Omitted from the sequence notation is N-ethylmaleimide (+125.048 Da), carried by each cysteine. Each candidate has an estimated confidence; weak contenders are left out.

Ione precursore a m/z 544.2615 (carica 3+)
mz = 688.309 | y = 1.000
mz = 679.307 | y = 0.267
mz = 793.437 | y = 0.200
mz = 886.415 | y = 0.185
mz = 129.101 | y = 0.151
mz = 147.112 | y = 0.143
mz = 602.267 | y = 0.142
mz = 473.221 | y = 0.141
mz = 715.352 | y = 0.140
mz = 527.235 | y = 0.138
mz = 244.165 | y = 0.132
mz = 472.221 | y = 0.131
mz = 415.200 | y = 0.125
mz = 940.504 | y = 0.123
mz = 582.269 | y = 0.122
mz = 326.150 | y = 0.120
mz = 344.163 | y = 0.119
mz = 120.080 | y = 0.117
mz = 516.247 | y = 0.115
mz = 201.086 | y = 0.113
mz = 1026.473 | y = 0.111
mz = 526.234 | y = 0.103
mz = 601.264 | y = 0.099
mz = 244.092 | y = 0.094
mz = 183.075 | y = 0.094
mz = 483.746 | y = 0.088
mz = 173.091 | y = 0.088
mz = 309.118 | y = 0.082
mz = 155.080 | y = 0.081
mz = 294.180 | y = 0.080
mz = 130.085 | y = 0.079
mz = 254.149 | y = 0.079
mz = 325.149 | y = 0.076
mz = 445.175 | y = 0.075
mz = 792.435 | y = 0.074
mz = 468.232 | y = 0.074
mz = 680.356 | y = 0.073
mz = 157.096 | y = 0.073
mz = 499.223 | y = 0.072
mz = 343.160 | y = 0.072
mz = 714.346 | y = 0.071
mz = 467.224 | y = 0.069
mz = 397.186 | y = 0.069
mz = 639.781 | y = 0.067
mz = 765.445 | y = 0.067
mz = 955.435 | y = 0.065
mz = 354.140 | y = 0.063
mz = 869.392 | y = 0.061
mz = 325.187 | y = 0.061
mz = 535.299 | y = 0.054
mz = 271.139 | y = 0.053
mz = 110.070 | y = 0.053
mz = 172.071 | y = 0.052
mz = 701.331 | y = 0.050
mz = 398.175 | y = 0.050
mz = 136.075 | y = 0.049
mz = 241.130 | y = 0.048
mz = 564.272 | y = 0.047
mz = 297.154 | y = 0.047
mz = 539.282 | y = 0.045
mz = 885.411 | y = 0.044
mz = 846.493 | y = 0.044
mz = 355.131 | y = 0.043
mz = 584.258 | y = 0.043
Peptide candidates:
1. VGVPDHADDSVAGTYK - almost certain
Modifications: none
Elemental formula: C70H107N19O26
Calculated monoisotopic mass: 1629.7635 Da
Mass error: -0.5 ppm
Intensity explained: 34%
Backbone bonds with an ion: 8 of 15
From protein: BY PROTMAP: gi|472587754|gb|EMS25250.1| plasma membrane protein [Rhodosporidium toruloides NP11] gi|647398814|emb|CDR43048.1| RHTO0S07e07294g1_1 [Rhodosporidium toruloides] (FGENESH: predicted gene_7.234, A0A0K3CGC3)
Protein positions: 46-61
Residues the ladder does not order: V1-G2, D5-H6, D8-V11, G13-Y15
Peak assignments: y13++ = 688.309; y13-H2O++ = 679.307; a2 = 129.101; y1 = 147.112; b12++ = 582.269; y10 = 1026.473; y1-NH3 = 130.085; internal-GVP = 254.149; b2 = 157.096; y12++ = 639.781; y9 = 955.435; Imm-H = 110.070; Imm-Y = 136.075; y5 = 539.282

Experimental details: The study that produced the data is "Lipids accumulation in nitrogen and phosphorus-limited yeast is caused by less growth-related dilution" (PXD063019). Species in the dataset: Yarrowia lipolytica and Rhodotorula toruloides. Sample details: strain: IFO0880; material: cells; method: label-free data-dependent acquisition, Orbitrap Fusion Lumos. The protein sample was treated with trypsin for digestion. MS/MS fragmentation: HCD.